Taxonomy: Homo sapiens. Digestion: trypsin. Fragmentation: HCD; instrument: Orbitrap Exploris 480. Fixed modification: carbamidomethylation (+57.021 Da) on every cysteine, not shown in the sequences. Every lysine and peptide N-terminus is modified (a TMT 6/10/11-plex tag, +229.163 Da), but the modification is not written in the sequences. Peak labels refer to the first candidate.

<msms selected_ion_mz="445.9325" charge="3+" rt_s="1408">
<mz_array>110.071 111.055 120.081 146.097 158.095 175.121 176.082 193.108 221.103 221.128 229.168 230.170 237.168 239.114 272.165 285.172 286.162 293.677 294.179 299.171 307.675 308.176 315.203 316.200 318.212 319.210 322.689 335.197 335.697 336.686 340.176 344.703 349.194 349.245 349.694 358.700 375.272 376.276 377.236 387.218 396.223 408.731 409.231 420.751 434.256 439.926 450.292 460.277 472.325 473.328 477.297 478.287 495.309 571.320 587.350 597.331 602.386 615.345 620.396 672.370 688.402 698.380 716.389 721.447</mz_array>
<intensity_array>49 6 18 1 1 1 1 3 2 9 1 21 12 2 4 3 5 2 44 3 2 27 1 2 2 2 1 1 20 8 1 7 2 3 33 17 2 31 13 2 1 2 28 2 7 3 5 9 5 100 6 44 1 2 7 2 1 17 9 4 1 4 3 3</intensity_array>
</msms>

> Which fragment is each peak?
110.07: Imm-H | 120.08: Imm-F | 221.10: TH-H2O internal | 230.17: whole tag | 237.17: y2++ | 239.11: TH internal | 299.17: b3-H2O++ | 308.18: b3++ | 349.25: a1 | 349.69: b4-H2O++ | 358.70: b4++ | 376.28: y1 | 377.24: b1 | 420.75: y5-H2O++ | 439.93: parent-H2O+++ | 450.29: a2 | 460.28: b2-H2O | 473.33: y2 | 478.29: b2 | 587.35: a3 | 597.33: b3-H2O | 602.39: y3-H2O | 615.35: b3 | 620.40: y3 | 688.40: a4 | 698.38: b4-H2O | 716.39: b4 | 721.45: y4

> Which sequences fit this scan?
1) FTHTFPK (99%)

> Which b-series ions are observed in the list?
b1, b2, b3 and b4.